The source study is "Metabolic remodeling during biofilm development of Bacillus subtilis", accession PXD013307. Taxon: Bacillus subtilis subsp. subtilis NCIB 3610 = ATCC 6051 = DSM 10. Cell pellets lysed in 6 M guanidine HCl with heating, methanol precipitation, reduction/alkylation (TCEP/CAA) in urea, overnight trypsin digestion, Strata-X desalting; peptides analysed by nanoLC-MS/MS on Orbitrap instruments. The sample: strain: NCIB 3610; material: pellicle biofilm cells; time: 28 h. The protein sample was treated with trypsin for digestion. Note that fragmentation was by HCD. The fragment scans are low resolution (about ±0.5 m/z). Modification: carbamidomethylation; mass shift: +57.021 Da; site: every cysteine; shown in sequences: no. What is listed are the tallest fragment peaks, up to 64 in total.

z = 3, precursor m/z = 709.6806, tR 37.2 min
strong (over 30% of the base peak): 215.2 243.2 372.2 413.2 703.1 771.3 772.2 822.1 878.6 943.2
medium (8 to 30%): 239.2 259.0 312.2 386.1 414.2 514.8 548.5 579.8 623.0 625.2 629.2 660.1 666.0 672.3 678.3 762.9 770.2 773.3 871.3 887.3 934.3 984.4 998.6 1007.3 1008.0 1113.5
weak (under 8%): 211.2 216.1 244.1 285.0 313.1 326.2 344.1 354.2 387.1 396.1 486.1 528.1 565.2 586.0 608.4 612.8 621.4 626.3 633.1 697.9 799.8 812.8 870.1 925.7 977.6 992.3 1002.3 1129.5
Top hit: LEELTHFVRDDFPDTHR - firm
PTMs: none
Elemental formula: C94H139N27O30
Theoretical neutral mass: 2126.0181 Da
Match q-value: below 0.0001
Source protein: N-acetyl-S-alkylcysteine monooxygenase (cmoO, O34846)
Protein positions: 135-151
Order not fixed by the main ion series: F7-V8, H16-R17
Fragment annotation: 215.2 = a2, 243.2 = b2, 312.2 = y2, 344.1 = a3, 354.2 = b3-H2O, 372.2 = b3, 396.1 = y3-NH3, 413.2 = y3, 414.2 = y3 isotope, 514.8 = y12 3+, 528.1 = y4, 548.5 = y13 3+, 579.8 = y9 2+, 608.4 = y5-NH3, 625.2 = y5, 626.3 = y5 isotope, 629.2 = y10 2+ or y15 3+, 672.3 = y16 3+, 678.3 = b11 2+, 703.1 = y11 2+, 771.3 = y12 2+, 822.1 = y13 2+, 878.6 = y14 2+, 887.3 = y7, 943.2 = y15 2+, 984.4 = y8-H2O, 998.6 = y16-H2O 2+, 1002.3 = y8, 1007.3 = y16 2+